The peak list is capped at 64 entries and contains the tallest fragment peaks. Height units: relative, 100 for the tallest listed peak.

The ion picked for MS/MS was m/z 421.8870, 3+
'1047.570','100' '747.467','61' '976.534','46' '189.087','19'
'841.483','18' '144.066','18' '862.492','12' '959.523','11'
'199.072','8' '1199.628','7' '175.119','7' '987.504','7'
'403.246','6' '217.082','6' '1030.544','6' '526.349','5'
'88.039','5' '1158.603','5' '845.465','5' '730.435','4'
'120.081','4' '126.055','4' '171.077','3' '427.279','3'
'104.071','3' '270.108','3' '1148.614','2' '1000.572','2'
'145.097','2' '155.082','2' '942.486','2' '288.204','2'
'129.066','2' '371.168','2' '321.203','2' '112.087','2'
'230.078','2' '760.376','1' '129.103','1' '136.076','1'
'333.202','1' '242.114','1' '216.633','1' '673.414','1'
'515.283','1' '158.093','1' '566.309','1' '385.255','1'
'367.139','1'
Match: DTANDGFVRLR
Certainty: 99%
Modified residues: none
Calculated mass: 1262.6367 Da
Share of listed intensity explained: 76%
Bonds covered: 7 of 10
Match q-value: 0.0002
Neutral mass: 1262.639 Da
Residues the ladder does not order: G6-R9
Labelled peaks: 88.04 [a1], 112.09 [imm(R-NH3)], 120.08 [imm(F)], 158.09 [y1-NH3], 175.12 [y1], 189.09 [a2], 199.07 [b2-H2O], 217.08 [b2], 230.08 [internal ND], 270.11 [b3-H2O], 288.20 [y2], 403.25 [internal FVR], 427.28 [y3-NH3], 515.28 [y9-H2O++], 526.35 [y4-NH3], 673.41 [y5-NH3], 730.44 [y6-NH3], 747.47 [y6], 845.47 [y7-NH3], 862.49 [y7], 976.53 [y8], 1030.54 [y9-NH3], 1047.57 [y9], 1148.61 [y10]

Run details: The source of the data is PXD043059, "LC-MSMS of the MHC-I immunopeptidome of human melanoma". Biological source: Homo sapiens. The sample: extract: MHC class I immunoprecipitated peptides. The spectra come from peptides that were not subjected to protease digestion. Tandem mass spectra were obtained on orbitrap.